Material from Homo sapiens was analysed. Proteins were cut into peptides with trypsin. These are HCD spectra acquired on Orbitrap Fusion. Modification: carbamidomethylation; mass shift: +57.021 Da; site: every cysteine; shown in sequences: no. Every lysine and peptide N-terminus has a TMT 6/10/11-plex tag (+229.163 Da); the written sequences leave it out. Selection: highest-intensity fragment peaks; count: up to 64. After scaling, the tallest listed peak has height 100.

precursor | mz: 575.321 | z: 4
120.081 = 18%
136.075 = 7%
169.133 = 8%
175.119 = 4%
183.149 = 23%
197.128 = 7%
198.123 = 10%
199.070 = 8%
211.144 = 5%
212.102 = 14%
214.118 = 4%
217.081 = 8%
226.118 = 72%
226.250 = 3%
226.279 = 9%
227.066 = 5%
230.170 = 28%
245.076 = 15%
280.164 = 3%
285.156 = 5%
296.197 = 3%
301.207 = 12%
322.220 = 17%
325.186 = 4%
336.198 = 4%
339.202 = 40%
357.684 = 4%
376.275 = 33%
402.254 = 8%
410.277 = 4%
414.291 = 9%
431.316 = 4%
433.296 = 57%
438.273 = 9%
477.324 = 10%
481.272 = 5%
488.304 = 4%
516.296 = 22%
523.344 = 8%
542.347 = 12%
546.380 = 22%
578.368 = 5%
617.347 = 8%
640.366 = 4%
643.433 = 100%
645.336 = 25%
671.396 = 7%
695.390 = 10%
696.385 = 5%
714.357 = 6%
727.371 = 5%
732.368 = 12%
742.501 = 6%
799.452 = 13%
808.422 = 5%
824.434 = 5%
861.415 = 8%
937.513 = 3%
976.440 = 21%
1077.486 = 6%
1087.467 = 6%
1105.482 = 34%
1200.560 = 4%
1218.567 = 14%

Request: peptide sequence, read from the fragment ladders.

Precursor m/z 575.321 at 4+ works out to 2297.255 Da neutral mass.

y series, C-terminal residue first, counted from water plus a proton (19.018):
y1 376.275: +357.257 = K(+229.16)
y2 433.296: +57.021 = G
y3 546.380: +113.084 = L/I
y4 643.433: +97.053 = P
y5 742.501: +99.068 = V
What remains between the final y ion and the whole peptide (MH+)? 1555.76 = residues not identified by this step

b ladder, read from the N-terminal end, beginning with a proton (1.007):
b1 301.207: +300.200 = A with the terminal +229.16
b2 402.254: +101.047 = T
b3 516.296: +114.042 = N
b4 645.336: +129.040 = E
b5 732.368: +87.032 = S
b6 861.415: +129.047 = E
b7 976.440: +115.025 = D
b8 1105.482: +129.042 = E
b9 1218.567: +113.085 = L/I

Across the two ladders, b 1218.567 to the complement of y 742.501: 338.20 = residues not identified by this step

What the steps support is ATNESEDEL[338.20]VPLGK; they leave the rest open. L stands for leucine or isoleucine, which have the same mass.

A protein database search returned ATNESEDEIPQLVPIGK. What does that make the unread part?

PQL weighs 338.195, for the gap of 338.20.
Its calculated mass is 2297.252 Da, and the precursor gives 2297.255.

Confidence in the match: confident
Peak labels:
643.433 → y4
226.118 → int(PQ)
433.296 → y2
339.202 → int(IPQ)
1105.482 → b8
376.275 → y1
230.170 → cleaved tag
645.336 → b4
183.149 → int(IP-CO)
516.296 → b3
546.380 → y3
976.440 → b7
322.220 → y4++
245.076 → int(ED)
1218.567 → b9
301.207 → b1
732.368 → b5
198.123 → int(PQ-CO)
438.273 → int(PQLV)
169.133 → int(VP-CO)
861.415 → b6
617.347 → a4
217.081 → int(ES)
199.070 → int(ES-H2O)
402.254 → b2
197.128 → int(VP)
714.357 → b5-H2O
1087.467 → b8-H2O
742.501 → y5
1077.486 → a8
211.144 → int(IP)
227.066 → int(ED-H2O)
488.304 → a3
1200.560 → b9-H2O